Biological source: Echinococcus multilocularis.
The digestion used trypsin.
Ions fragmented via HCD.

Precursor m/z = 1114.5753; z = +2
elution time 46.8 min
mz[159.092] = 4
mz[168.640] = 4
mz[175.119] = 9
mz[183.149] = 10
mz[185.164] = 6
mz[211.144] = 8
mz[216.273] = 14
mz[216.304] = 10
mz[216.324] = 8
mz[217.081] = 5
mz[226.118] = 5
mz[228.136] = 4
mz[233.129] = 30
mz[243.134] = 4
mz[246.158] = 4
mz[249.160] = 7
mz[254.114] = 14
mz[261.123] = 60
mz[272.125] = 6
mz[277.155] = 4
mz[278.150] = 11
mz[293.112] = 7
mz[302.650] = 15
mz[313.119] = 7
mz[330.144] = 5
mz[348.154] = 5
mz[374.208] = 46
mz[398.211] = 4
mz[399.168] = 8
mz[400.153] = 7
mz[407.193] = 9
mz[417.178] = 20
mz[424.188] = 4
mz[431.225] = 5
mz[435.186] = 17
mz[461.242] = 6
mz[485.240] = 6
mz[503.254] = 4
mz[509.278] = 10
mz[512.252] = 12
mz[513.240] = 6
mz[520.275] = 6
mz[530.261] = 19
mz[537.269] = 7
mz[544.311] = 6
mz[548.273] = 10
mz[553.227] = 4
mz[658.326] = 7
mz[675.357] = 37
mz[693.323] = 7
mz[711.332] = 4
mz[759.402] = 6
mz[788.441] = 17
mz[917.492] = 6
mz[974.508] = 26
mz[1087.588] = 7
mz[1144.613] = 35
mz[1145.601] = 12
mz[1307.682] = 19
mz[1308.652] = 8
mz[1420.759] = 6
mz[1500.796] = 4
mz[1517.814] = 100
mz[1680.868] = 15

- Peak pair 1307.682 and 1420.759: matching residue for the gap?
  The residue matching the gap of 113.077 is leucine or isoleucine (L/I), residue mass 113.084.

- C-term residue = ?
  Arginine, symbol R.

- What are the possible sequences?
  SSPYLYPLYGLGELPQGFAR (very strong)

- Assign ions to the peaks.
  [(175.12, "y1"), (183.15, "internal-PL-CO"), (211.14, "internal-PL"), (226.12, "internal-PQ"), (228.14, "internal-GLG"), (233.13, "internal-PY-CO"), (243.13, "internal-EL"), (246.16, "y2"), (249.16, "internal-YL-CO"), (254.11, "b3-H2O"), (261.12, "internal-PY"), (272.13, "b3"), (277.16, "internal-YL"), (330.14, "internal-SPY-H2O"), (348.15, "internal-SPY"), (374.21, "internal-PYL"), (407.19, "a4"), (417.18, "b4-H2O"), (435.19, "b4"), (461.24, "internal-SPYL"), (520.28, "a5"), (530.26, "b5-H2O"), (537.27, "internal-PYLY"), (544.31, "internal-PLYGL"), (548.27, "b5"), (658.33, "y6-NH3"), (675.36, "y6"), (693.32, "b6-H2O"), (711.33, "b6"), (759.40, "y14++"), (788.44, "y7"), (917.49, "y8"), (974.51, "y9"), (1087.59, "y10"), (1144.61, "y11"), (1307.68, "y12"), (1420.76, "y13"), (1500.80, "y14-NH3"), (1517.81, "y14"), (1680.87, "y15")]

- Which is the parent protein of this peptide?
  Rab GDP dissociation inhibitor (EmuJ_000767200, A0A068YD19), residues 226 to 245.

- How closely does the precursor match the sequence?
  Expected m/z 1114.5730; deviation +2.1 ppm.